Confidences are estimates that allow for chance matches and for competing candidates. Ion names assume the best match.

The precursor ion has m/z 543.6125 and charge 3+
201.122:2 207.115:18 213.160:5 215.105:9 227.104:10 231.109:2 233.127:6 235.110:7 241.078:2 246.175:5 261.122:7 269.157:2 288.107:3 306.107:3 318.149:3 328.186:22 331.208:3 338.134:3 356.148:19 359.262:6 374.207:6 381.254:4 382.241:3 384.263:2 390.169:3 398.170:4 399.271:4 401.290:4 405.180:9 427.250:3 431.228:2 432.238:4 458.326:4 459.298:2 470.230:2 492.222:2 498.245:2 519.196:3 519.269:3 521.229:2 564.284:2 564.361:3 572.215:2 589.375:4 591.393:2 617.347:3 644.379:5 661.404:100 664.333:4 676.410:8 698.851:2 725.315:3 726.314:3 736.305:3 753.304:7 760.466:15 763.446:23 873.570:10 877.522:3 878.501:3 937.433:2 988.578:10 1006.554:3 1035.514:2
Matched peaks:
| m/z | ion |
|---|---|
| 359.262 | y3 |
| 458.326 | y4 |
| 589.375 | y5 |
| 676.410 | y6 |
| 763.446 | y7 |
| 235.110 | b2 |
| 398.170 | b3 |
| 753.304 | b6 |
| 207.115 | a2 |
| 725.315 | a6 |
Best hit: SFYPEEISSMVLVK
Certainty: 99%
Bonds covered: 8 of 13
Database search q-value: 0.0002

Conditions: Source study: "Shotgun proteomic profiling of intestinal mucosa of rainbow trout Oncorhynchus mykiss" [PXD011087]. Organism: Oncorhynchus mykiss. Rainbow trout were bath-exposed to Yersinia ruckeri biotype 1 (CSF007-82) or biotype 2 (A7959-11), or mock-exposed to sterile broth, and the posterior intestinal mucosa was sampled to profile proteome changes. Pools of three fish form three biological replicates per group; these runs are the information-dependent acquisition runs at 3 days post exposure. Protease for the digest: trypsin. MS used: TripleTOF 5600.